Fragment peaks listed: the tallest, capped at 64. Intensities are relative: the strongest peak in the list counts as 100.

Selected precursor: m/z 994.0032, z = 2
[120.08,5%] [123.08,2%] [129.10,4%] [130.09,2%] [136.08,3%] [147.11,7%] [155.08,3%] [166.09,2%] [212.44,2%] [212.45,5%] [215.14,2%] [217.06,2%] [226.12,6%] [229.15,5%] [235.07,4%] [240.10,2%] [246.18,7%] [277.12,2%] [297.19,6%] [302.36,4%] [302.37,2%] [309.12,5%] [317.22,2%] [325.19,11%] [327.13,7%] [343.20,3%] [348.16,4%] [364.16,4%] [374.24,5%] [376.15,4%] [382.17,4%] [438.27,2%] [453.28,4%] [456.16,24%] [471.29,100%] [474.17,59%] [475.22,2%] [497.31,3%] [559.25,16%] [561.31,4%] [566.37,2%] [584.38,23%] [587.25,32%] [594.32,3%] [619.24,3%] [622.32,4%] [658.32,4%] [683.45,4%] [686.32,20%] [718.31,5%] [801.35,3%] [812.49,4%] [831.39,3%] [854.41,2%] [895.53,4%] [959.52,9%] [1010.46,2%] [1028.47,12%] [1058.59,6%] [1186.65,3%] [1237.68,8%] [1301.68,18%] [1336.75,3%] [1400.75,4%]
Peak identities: 129.10 y1-H2O, 130.09 y1-NH3, 147.11 y1, 155.08 PG internal, 217.06 SM[Oxidation]-H2O internal, 226.12 PGA internal, 229.15 y2-NH3, 235.07 SM[Oxidation] internal, 240.10 b2, 246.18 y2, 309.12 b3-H2O, 317.22 y3, 325.19 PGAV internal, 327.13 b3, 348.16 SM[Oxidation]L internal, 374.24 y4, 376.15 VM[Oxidation]E internal, 456.16 b4-H2O, 471.29 y5, 474.17 b4, 475.22 M[Oxidation]LVD internal, 559.25 a5, 584.38 y6, 587.25 b5, 622.32 b6-CH4SO, 658.32 a6, 683.45 y7, 686.32 b6, 801.35 b7, 812.49 y8, 895.53 y9-CH4SO, 959.52 y9, 1010.46 b9-H2O, 1028.47 b9, 1058.59 y10, 1186.65 y11, 1237.68 y12-CH4SO, 1301.68 y12, 1336.75 y13-CH4SO, 1400.75 y13
Candidate: [Gln->pyro-Glu]-QQSM[Oxidation]LVDQVM[Oxidation]EVLPGAVK
Match probability: 0.99
Mods: cyclisation to pyroglutamate on the N-terminus, oxidation on M4 and oxidation on M10
Monoisotopic mass: 1985.9802 Da
Bond coverage: 16 of 17
Protein's organism: Legionella pneumophila
Observed mass: 1985.992 Da
Order not fixed by the main ion series: Q1-Q2

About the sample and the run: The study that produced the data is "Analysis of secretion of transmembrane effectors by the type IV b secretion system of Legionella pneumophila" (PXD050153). The specimen is from Legionella pneumophila. Digestion enzyme: trypsin. Fragmentation by HCD; spectra measured on Q Exactive.